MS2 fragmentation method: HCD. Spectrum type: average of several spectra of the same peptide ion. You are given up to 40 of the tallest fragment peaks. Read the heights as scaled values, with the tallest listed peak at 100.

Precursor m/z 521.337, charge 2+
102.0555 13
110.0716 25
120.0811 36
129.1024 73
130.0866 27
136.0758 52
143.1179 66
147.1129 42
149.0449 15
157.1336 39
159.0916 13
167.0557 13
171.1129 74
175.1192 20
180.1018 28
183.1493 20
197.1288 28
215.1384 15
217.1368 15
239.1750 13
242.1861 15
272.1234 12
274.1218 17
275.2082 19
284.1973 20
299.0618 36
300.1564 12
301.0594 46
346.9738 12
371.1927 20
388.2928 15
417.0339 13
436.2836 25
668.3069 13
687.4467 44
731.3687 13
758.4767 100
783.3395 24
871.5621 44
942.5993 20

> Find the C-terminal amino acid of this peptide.
Lysine, K.

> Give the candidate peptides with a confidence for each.
VAIAAEVLKK
Confidence: almost certain
Also possible: none

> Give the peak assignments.
102.0555 [imm. E]; 129.1024 [y1-H2O]; 130.0866 [y1-NH3]; 143.1179 [a2]; 147.1129 [y1]; 171.1129 [b2]; 242.1861 [internal LK]; 272.1234 [internal AAE]; 275.2082 [y2]; 284.1973 [b3]; 300.1564 [internal AEV]; 371.1927 [internal AAEV]; 388.2928 [y3]; 436.2836 [y8^2]; 687.4467 [y6]; 758.4767 [y7]; 871.5621 [y8]; 942.5993 [y9]

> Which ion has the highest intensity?
m/z 758.4767: y7, the last 7 residues (AAEVLKK), charge 1+.

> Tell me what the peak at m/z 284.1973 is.
The signal at m/z 284.1973 corresponds to b3, namely the first 3 residues (VAI), charge 1+.

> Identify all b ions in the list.
b2 and b3.